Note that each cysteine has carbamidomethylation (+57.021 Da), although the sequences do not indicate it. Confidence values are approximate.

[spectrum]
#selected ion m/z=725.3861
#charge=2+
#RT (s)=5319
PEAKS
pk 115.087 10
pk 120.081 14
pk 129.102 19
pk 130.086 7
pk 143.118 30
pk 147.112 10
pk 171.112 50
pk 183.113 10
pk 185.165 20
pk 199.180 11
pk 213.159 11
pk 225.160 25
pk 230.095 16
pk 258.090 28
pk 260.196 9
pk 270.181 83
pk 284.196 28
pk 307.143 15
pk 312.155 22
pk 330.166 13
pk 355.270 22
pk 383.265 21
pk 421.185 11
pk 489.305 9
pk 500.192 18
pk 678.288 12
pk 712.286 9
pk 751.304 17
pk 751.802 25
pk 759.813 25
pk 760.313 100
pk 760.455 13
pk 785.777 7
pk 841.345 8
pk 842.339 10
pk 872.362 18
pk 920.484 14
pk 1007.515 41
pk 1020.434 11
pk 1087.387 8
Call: LSEISCASLASALK
Confidence: 80%
Alternatives: LSELSCASLASALK 15%
Mass alone cannot separate the I and L versions.
Fragment matches, taking the likeliest candidate: 1007.515: y10, 312.155: b3-H2O, 129.102: y1-H2O, 920.484: y9, 330.166: b3, 760.455: y8, 183.113: b2-H2O, 147.112: y1, 489.305: y5, 260.196: y2, 130.086: y1-NH3

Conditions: Source species: Sparus aurata. Enzymatic digestion was performed using trypsin. The experiment used Q Exactive as its mass spectrometer.